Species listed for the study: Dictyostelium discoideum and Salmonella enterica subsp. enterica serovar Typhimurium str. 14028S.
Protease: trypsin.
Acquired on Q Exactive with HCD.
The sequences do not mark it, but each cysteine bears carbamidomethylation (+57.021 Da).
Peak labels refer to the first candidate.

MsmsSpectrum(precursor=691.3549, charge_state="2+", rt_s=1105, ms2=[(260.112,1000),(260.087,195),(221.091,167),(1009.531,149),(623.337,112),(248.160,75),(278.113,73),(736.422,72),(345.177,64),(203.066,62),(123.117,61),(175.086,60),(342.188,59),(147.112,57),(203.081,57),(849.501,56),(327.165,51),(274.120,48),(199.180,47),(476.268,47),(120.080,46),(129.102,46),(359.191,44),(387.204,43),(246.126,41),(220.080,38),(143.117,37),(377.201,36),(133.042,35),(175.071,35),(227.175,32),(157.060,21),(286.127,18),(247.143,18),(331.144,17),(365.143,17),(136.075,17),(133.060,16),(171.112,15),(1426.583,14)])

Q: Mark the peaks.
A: 147.112 -> y1 | 248.160 -> y2 | 377.201 -> y3 | 476.268 -> y4 | 623.337 -> y5 | 736.422 -> y6 | 849.501 -> y7 | 1009.531 -> y8 | 203.066 -> b2 | 260.087 -> b3 | 129.102 -> y1-H2O | 359.191 -> y3-H2O | 175.071 -> a2 | 331.144 -> internal GLC | 387.204 -> internal LCL | 120.080 -> imm. F | 133.042 -> imm. C(cam)

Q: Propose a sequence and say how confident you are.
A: SDGLCLIFVETK, very strong, 99%

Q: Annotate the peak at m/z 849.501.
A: The peak at m/z 849.501 is assigned to y7, which represents the last 7 residues (LIFVETK), charge 1+.

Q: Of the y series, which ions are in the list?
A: y1, y2, y3, y4, y5, y6, y7 and y8.

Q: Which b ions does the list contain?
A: b2 and b3.